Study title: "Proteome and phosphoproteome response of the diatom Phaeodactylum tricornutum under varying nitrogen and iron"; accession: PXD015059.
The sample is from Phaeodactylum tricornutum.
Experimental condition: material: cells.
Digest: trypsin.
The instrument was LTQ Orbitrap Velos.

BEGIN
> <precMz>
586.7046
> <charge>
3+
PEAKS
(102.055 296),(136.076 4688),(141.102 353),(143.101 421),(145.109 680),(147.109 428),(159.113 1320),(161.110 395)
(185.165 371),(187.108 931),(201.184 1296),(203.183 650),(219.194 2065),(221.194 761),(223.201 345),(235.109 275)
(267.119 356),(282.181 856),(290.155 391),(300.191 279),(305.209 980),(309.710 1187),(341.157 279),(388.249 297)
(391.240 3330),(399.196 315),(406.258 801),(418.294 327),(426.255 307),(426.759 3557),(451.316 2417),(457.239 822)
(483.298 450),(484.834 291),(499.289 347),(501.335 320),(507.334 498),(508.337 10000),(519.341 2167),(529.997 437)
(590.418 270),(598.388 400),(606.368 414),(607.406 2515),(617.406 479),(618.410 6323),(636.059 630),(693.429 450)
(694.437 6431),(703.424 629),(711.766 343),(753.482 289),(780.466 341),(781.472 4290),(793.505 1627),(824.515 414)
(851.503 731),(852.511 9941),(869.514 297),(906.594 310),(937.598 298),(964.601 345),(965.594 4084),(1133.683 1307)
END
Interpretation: [iTRAQ8plex]-TIVYALVSVGK[iTRAQ8plex]
How sure: confident
Mods: an iTRAQ 8-plex tag on the N-terminus and an iTRAQ 8-plex tag on K11
Monoisotopic mass: 1757.0912 Da
Mass error: +0.4 ppm
Explained intensity: 71%
Bonds covered: 10 of 10
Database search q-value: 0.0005
Source protein: Uncharacterized protein (PTTT1_LOCUS3747, A0A8J9RZQ5)
Measured neutral mass: 1757.092 Da
Order taken from the database: none
Assignments:
y(1) +K[iTRAQ8plex]	451.316
y(2) +G	508.337
y(3) +V	607.406
y(4) +S	694.437
y(5) +V	793.505
y(6) +L	906.594
b(1) +[iTRAQ8plex]-T	406.258
b(2) +I	519.341
b(3) +V	618.410
b(4) +Y	781.472
b(5) +A	852.511
b(6) +L	965.594
y(5)-H2O++	388.249
b(2)-H2O	501.335
b(8)-H2O	1133.683
a(3)	590.418
a(4)	753.482
a(5)	824.515
a(6)	937.598
internal VS-CO	159.113
internal VS	187.108
internal YA	235.109
internal LVS-H2O	282.181
internal LVS	300.191
imm Y	136.076
whole tag	305.209